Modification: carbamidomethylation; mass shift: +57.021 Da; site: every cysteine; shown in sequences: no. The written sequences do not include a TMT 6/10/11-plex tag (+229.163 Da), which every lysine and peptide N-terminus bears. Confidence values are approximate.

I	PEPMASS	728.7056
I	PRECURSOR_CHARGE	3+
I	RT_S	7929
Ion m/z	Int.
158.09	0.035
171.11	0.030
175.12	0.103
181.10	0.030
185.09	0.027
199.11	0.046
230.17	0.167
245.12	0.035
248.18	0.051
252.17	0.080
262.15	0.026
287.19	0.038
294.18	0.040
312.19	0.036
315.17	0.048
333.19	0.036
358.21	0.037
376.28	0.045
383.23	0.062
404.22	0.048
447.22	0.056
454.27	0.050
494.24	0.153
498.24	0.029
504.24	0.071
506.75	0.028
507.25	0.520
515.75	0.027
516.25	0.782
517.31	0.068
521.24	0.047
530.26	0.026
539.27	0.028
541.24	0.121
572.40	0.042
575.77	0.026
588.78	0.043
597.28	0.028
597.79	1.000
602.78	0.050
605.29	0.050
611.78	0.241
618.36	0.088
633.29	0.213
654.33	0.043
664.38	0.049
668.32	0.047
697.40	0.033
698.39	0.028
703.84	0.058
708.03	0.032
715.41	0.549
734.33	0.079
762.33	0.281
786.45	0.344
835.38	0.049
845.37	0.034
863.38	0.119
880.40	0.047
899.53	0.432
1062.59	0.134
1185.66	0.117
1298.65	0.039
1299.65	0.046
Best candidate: GCGEQTM[+15.9949]IYLAPTLAASR
Posterior probability: 0.98
PTMs: oxidation on M7
Elemental formula: C90[13C]4H155N24[15N]O30S2
Monoisotopic mass: 2183.0918 Da
Explained intensity: 38%
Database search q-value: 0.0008
Precursor neutral mass: 2183.095 Da
Peak identities: 158.09 y1-NH3 | 175.12 y1 | 230.17 intact tag | 245.12 y2-NH3 | 262.15 y2 | 287.19 b1 | 294.18 PTL-H2O internal | 312.19 PTL internal | 333.19 y3 | 358.21 y7 2+ | 383.23 LAPT internal | 404.22 y4 | 447.22 b2 | 454.27 PTLAA internal | 504.24 b3 | 517.31 y5 | 605.29 a4 | 618.36 y6 | 633.29 b4 | 697.40 y7-H2O | 698.39 y7-NH3 | 715.41 y7 | 786.45 y8 | 845.37 b6-NH3 | 899.53 y9 | 1062.59 y10

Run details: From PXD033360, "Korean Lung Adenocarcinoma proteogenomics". Sample origin: Homo sapiens. Sample details: material: lung tissue; clinical group: never-smoker lung adenocarcinoma without EGFR or ALK alteration; extract: tryptic peptides, high-pH reversed-phase fraction, global proteome; fraction: 14. The peptides come from proteins digested with trypsin. Mass spectrometer: Q Exactive. Fragmentation method: HCD.